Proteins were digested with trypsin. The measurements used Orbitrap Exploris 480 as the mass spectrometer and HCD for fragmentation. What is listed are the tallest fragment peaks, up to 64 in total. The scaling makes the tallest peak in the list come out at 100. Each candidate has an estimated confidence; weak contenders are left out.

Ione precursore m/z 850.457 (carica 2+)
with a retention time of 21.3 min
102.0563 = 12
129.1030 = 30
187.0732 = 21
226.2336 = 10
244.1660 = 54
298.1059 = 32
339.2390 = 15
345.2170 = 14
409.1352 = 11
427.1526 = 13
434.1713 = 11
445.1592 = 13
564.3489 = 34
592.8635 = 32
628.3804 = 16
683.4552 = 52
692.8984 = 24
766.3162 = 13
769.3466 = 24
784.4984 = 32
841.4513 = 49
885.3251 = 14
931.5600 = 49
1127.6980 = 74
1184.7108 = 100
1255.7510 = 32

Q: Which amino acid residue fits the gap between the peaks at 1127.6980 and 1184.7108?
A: Observed 57.0128, residue mass 57.0215, matched to glycine (G).

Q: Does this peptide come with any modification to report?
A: No modification to report.

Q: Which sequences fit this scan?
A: EGEEAGPVFTPIKTPK (confidence 99%)

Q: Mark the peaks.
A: 102.0563 a1, 129.1030 y1-H2O, 187.0732 b2, 244.1660 y2, 298.1059 b3-H2O, 339.2390 internal PIK, 345.2170 y3, 427.1526 b4-H2O, 445.1592 b4, 564.3489 y10++, 592.8635 y11++, 628.3804 y12++, 683.4552 y6, 692.8984 y13++, 769.3466 b8, 784.4984 y7, 841.4513 precursor-H2O++, 931.5600 y8, 1127.6980 y10, 1184.7108 y11, 1255.7510 y12